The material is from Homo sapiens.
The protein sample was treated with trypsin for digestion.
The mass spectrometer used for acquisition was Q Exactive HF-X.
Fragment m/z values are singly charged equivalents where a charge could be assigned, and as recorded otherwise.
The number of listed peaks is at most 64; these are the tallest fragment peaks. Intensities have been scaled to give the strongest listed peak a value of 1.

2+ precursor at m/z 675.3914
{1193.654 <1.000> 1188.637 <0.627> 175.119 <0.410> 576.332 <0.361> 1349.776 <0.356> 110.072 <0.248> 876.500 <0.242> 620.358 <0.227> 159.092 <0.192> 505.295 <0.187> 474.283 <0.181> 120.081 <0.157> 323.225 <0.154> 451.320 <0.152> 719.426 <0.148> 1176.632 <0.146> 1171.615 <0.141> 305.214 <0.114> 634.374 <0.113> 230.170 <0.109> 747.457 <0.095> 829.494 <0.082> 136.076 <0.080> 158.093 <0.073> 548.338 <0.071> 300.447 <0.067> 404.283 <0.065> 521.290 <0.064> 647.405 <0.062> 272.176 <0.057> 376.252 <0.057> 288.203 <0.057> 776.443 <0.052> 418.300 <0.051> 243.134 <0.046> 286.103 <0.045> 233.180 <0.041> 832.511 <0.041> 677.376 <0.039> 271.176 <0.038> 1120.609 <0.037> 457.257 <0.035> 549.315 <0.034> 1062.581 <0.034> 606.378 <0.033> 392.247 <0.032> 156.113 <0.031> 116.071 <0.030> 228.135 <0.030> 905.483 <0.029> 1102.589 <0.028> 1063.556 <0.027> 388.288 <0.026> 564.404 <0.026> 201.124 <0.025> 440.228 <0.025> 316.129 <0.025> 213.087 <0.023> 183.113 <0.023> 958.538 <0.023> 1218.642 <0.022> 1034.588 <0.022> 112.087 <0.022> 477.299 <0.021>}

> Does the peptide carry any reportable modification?
Yes, the peptide carries a TMTpro tag on the N-terminus.

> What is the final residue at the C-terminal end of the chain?
Arginine, R.

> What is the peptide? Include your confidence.
[+304.2071]-SELLEWIR, 0.99

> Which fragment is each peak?
immonium R-NH3: 112.09
y1-NH3: 158.09
immonium W: 159.09
y1: 175.12
y2-NH3: 271.18
y2: 288.20
whole tag: 305.21
b1: 392.25
y3-NH3: 457.26
y3: 474.28
b2: 521.29
a3: 606.38
b3: 634.37
b4: 747.46
y6: 829.49
b5: 876.50
y7: 958.54
a6: 1034.59
b6: 1062.58
prec: 1349.78

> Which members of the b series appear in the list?
b1, b2, b3, b4, b5 and b6.

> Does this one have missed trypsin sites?
Missed sites: 0.